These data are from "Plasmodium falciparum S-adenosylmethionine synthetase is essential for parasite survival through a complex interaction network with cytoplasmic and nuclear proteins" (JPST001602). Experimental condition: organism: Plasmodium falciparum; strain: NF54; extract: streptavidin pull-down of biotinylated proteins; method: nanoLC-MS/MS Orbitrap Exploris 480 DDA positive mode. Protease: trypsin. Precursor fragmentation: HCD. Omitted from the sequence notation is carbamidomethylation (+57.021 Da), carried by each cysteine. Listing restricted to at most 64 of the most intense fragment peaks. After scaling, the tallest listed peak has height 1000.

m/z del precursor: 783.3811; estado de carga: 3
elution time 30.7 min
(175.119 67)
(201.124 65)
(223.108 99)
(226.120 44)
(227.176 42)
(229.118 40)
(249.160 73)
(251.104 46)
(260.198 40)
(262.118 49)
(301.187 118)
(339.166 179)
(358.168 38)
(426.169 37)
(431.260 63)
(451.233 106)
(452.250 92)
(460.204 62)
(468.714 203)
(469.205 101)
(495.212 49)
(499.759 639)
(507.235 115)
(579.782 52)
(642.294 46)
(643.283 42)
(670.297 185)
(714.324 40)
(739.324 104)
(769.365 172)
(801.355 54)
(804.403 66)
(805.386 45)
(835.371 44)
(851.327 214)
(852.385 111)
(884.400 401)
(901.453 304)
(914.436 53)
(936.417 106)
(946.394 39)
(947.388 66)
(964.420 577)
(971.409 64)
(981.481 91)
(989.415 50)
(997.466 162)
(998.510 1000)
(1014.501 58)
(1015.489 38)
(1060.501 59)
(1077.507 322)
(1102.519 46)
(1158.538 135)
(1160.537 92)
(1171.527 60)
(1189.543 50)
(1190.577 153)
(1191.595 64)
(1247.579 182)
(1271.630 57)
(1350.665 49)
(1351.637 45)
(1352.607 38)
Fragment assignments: 260.198: y(2) +IK | 431.260: y(4) +GN | 804.403: y(7) +CNV | 901.453: y(8) +P | 451.233: y(8)++ | 998.510: y(9) +P | 499.759: y(9)++ | 1158.538: y(10) +C | 579.782: y(10)++ | 1271.630: y(11) +L | 251.104: b(2) +YS | 851.327: b(7) | 426.169: b(7)++ | 964.420: b(8) +I | 1077.507: b(9) +I | 1190.577: b(10) +L | 981.481: y(9)-NH3 | 946.394: b(8)-H2O | 947.388: b(8)-NH3 | 223.108: a(2) | 936.417: a(8) | 227.176: internal II
Sequence: YSAYHDNIILCPPCNVGNIK
Match confidence: 0.99
Mods: only the fixed ones; Molecular formula: C103H158N28O31S2; Calculated mass: 2347.1089 Da; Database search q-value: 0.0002; Neutral mass: 2347.121 Da; Residues the ladder does not order: Y1-S2, A3-N7, C14-V16, G17-N18, I19-K20
Further peaks fit a co-eluting peptide: DKDVNDSNTISYIDVYSMNR (3+), giving 175.119: y(1) | 507.235: y(4) | 670.297: y(5) | 769.365: y(6) | 884.400: y(7) | 989.415: b(9) | 1160.537: y(9) | 1189.543: b(11) | 1247.579: y(10) | 1352.607: b(12)